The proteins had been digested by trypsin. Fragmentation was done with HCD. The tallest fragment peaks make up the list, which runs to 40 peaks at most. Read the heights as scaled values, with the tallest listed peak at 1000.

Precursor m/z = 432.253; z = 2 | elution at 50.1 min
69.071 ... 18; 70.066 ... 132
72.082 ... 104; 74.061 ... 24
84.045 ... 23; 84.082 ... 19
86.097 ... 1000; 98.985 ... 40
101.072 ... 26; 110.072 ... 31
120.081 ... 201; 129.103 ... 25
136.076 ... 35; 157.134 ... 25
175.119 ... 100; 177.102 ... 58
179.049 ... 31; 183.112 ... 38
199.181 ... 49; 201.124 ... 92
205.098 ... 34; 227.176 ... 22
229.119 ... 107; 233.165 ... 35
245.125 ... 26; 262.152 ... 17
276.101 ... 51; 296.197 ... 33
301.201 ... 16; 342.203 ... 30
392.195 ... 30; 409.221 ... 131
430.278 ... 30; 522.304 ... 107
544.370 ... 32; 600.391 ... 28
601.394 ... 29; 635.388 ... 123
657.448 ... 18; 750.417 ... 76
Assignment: LDLIFSR
Confidence in the match: 0.99
Mods: none | Molecular formula: C40H66N10O11 | Matched intensity: 69% | Bond coverage: 6 of 6 | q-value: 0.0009 | Order taken from the database: none
Annotation: Imm-L/I = 86.097, Imm-F = 120.081, y3+ = 409.221, y5+ = 635.388, y4+ = 522.304, b2+ = 229.119, y1+ = 175.119, a2+ = 201.124, y6+ = 750.417, internal LI-CO = 199.181, y3-NH3+ = 392.195, b3+ = 342.203, y2-NH3+ = 245.125, internal LI = 227.176, y2+ = 262.152